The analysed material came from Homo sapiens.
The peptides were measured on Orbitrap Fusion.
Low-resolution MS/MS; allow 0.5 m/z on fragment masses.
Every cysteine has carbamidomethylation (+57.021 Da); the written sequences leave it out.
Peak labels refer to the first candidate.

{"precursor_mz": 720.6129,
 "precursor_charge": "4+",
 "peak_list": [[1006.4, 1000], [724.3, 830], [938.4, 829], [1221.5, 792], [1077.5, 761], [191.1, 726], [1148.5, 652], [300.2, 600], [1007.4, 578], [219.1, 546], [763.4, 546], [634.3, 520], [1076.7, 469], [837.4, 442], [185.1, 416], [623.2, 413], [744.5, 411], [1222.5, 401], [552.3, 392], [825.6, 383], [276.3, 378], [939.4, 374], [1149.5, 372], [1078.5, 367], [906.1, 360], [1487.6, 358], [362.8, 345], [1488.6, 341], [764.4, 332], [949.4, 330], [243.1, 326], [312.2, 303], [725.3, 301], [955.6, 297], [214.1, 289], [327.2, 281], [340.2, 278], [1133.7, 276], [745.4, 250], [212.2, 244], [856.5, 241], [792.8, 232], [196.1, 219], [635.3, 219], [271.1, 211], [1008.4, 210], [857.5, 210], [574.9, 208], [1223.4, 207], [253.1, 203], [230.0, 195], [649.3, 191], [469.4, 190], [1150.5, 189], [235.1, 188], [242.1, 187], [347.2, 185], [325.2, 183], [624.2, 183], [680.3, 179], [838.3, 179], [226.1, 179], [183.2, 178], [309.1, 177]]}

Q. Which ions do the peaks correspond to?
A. 185.1 (y1); 214.1 (b3-H2O); 271.1 (b4-H2O); 300.2 (y2); 312.2 (y5++); 362.8 (y6++); 552.3 (y4); 574.9 (y10++); 623.2 (y5); 624.2 (y5 isotope); 680.3 (y18+++); 724.3 (y6); 725.3 (y6 isotope); 744.5 (y13++); 837.4 (y7); 838.3 (y7 isotope); 856.5 (y15++); 906.1 (y16++); 938.4 (y8); 939.4 (y8 isotope); 955.6 (y17++); 1076.7 (y19++); 1148.5 (y10); 1149.5 (y10 isotope); 1487.6 (y13); 1488.6 (y13 isotope)

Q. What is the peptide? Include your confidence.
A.
#1 GSSGPTQINQVVSHPNQPLTITAHDDR(+10) (prob. 0.99)